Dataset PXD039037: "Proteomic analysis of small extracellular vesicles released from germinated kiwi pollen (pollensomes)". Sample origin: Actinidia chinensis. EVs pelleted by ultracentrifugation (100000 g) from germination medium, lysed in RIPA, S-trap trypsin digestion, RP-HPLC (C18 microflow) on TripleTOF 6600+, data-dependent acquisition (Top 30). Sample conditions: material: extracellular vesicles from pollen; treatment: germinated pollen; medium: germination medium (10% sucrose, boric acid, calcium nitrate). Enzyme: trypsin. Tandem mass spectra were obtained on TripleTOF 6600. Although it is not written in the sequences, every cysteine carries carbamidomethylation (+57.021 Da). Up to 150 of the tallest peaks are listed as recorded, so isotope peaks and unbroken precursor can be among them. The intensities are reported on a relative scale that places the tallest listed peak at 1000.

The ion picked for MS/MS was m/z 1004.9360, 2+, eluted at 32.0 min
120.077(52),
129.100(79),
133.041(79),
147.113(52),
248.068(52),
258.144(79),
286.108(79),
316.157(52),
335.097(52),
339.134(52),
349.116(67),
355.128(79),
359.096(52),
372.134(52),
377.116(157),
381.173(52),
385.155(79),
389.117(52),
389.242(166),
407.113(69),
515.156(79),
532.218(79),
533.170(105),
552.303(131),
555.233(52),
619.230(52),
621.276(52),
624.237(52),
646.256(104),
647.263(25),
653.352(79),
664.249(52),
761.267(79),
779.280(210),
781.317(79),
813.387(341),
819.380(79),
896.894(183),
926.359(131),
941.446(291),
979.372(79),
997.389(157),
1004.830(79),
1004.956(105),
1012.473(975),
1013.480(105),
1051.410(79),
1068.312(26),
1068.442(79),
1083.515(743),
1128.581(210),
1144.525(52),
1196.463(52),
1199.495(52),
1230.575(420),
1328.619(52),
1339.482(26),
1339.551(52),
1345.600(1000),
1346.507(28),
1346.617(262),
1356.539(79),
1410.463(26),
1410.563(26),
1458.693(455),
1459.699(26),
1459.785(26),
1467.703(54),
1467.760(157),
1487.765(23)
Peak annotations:
y1: 147.113
y3: 389.242
y4: 552.303
y5: 653.352
y6: 813.387
y7: 941.446
y8: 1012.473
y9: 1083.515
y10: 1230.575
y11: 1345.600
y12: 1458.693
y15²⁺: 896.894
b3: 377.116
b6: 664.249
b7: 779.280
b8: 926.359
b9: 997.389
b10: 1068.442
b12: 1356.539
y2-H2O: 258.144
b3-H2O: 359.096
b5-H2O: 533.170
b6-H2O: 646.256
b7-H2O: 761.267
b9-H2O: 979.372
b12-NH3: 1339.482
a3: 349.116
int. CS: 248.068
b6-H2O 13C: 647.263
y8 13C: 1013.480
y12 13C: 1459.699
Rank 1: SECSSLDFAAQCTYLEK, confident
Modifications: only the fixed ones
Calculated mass: 2007.8554 Da
Bonds covered: 13 of 16
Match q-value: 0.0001
Source protein: Carbonic anhydrase (CEY00_Acc32822, A0A2R6P3H7)
Species: Actinidia chinensis
Measured neutral mass: 2007.857 Da
Residues whose order the peaks leave open: S1-E2, L15-E16